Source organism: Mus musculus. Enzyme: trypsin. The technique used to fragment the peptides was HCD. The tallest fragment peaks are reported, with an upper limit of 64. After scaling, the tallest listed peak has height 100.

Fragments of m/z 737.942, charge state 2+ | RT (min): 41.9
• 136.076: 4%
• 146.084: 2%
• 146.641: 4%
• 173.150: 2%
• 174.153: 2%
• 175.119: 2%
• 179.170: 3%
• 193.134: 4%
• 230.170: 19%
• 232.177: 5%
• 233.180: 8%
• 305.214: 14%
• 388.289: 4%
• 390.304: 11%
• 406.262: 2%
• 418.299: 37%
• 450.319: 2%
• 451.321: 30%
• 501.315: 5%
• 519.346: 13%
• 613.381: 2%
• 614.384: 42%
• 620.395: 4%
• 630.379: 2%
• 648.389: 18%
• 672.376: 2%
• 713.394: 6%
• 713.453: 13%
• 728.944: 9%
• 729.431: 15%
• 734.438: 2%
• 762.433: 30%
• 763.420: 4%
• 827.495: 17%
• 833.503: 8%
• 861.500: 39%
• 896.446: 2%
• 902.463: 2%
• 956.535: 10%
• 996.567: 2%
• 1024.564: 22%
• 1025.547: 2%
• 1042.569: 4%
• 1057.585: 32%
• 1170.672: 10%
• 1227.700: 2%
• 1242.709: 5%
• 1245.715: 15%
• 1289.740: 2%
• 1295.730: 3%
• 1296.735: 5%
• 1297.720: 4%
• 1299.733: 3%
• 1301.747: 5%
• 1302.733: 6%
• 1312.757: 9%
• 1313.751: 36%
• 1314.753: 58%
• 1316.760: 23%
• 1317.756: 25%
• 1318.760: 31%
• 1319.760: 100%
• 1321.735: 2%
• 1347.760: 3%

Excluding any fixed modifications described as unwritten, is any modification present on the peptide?
Yes, the peptide bears a TMTpro tag on the N-terminus and a TMTpro tag on K7.

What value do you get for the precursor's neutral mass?
Multiplying (m/z − 1.00728) by 2 gives a neutral mass of 1473.869 Da.

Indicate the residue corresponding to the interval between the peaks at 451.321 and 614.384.
Taking the difference yields 163.063, in agreement with tyrosine (Y), residue mass 163.063.

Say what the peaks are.
451.321 → y1
614.384 → y2
713.453 → y3
827.495 → y4
956.535 → y5
1057.585 → y6
418.299 → b1
519.346 → b2
648.389 → b3
762.433 → b4
861.500 → b5
1024.564 → b6
630.379 → b3-H2O
390.304 → a1
620.395 → a3
734.438 → a4
833.503 → a5
996.567 → a6
728.944 → precursor-H2O++
729.431 → precursor-NH3++
136.076 → imm(Y)
305.214 → whole tag

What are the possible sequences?
1) [+304.2071]-LTENVYK[+304.2071] [firm, 99%]

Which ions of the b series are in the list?
b1, b2, b3, b4, b5 and b6.

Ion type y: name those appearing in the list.
y1, y2, y3, y4, y5 and y6.